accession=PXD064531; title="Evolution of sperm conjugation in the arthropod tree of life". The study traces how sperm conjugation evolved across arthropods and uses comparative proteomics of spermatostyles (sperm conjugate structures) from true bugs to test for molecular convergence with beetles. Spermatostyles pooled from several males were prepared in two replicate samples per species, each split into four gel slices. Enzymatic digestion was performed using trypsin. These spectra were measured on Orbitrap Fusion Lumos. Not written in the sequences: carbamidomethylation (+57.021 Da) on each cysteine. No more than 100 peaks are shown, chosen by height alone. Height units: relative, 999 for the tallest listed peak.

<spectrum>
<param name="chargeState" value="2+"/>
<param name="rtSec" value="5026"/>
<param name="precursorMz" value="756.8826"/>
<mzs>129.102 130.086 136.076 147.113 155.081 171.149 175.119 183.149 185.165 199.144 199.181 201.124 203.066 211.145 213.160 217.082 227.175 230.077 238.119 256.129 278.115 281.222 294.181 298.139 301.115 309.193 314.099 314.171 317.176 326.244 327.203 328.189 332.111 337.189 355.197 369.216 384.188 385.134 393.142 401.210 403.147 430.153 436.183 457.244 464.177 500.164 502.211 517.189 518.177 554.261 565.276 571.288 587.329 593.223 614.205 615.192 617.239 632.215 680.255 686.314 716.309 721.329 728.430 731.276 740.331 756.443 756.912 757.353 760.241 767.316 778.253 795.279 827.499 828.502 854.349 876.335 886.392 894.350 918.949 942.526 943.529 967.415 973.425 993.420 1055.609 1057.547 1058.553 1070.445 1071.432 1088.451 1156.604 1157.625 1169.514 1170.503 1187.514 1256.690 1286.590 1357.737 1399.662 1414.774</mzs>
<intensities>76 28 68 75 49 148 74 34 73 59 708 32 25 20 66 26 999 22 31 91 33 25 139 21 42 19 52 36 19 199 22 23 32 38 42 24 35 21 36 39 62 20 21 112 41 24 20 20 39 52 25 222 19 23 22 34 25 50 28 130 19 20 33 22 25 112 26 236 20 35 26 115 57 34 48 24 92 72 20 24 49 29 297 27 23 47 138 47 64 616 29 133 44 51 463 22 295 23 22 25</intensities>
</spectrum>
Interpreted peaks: y1-H2O 129.102; y1-NH3 130.086; Imm-Y 136.076; y1 147.113; internal-VV-CO 171.149; internal-LV-CO 185.165; internal-VV 199.144; a2 199.181; internal-DS 203.066; internal-LV 213.160; internal-SE 217.082; b2 227.175; internal-DN 230.077; internal-NY 278.115; y2 294.181; internal-ADN 301.115; internal-DSE-H2O 314.099; internal-VVD 314.171; b3 326.244; internal-DSE 332.111; internal-DNY 393.142; internal-DSEA 403.147; internal-EADN 430.153; y3 457.244; internal-ADNY 464.177; y4-NH3 554.261; y4 571.288; y5 686.314; y6-NH3 740.331; y7 886.392; y8 973.425; y9-H2O 1070.445; y9-NH3 1071.432; y9 1088.451; y10-H2O 1169.514; y10-NH3 1170.503; y10 1187.514; y11 1286.590; y12 1399.662
Best candidate: LLVVDSEADNYFK
P(correct): 99%
Mods: none
Calculated mass: 1511.7508 Da
Mass error: -0.1 ppm
Explained intensity: 69%
Cleavages seen: 11 of 12
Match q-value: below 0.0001
Protein match: PDZ domain-containing protein (g.39422, A0A1B6H1L5)
Protein positions: 90-102